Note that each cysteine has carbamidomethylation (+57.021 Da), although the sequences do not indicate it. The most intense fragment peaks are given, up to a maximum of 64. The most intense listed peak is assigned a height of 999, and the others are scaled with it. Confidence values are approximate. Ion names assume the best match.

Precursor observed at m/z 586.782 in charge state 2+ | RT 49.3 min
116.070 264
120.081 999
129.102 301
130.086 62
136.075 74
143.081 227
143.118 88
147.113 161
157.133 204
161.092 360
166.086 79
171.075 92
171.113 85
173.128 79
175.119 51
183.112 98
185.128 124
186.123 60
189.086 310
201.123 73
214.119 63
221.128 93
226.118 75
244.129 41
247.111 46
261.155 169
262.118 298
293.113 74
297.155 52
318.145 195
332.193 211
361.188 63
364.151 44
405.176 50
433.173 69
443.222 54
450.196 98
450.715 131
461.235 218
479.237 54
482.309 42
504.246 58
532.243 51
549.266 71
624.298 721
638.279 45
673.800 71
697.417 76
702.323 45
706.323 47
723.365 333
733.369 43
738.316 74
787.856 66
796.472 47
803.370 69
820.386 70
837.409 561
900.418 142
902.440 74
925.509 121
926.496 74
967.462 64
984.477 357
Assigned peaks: y1 +K 147.113 | y2 +N 261.155 | y3 +A 332.193 | y4 +E 461.235 | y5 +Y 624.298 | y6 +V 723.365 | y7 +N 837.409 | y8 +F 984.477 | b2 +ST 189.086 | b4 +FN 450.196 | b5 +V 549.266 | y1-H2O 129.102 | y1-NH3 130.086 | y2-NH3 244.129 | y4-H2O 443.222 | y7-NH3 820.386 | b2-H2O 171.075 | b3-H2O 318.145 | b4-NH3 433.173 | b5-NH3 532.243 | a2 161.092 | NV-CO internal 186.123 | NV internal 214.119 | FN internal 262.118 | YE internal 293.113 | FNV internal 361.188 | YEA internal 364.151 | F immonium 120.081 | Y immonium 136.075
Putative IDs:
1. STFNVYEANK, 99%
Chemical formula: C52H77N13O18; Theoretical neutral mass: 1171.5510 Da; Intensity explained: 67%; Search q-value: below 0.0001

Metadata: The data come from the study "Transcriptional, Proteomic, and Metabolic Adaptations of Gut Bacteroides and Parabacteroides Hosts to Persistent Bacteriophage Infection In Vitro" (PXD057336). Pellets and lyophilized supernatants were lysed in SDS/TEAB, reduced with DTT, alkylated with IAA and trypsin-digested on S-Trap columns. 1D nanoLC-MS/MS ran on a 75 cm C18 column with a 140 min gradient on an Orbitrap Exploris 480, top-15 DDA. Digestion: trypsin. Spectra were recorded on Orbitrap Exploris 480 using HCD fragmentation.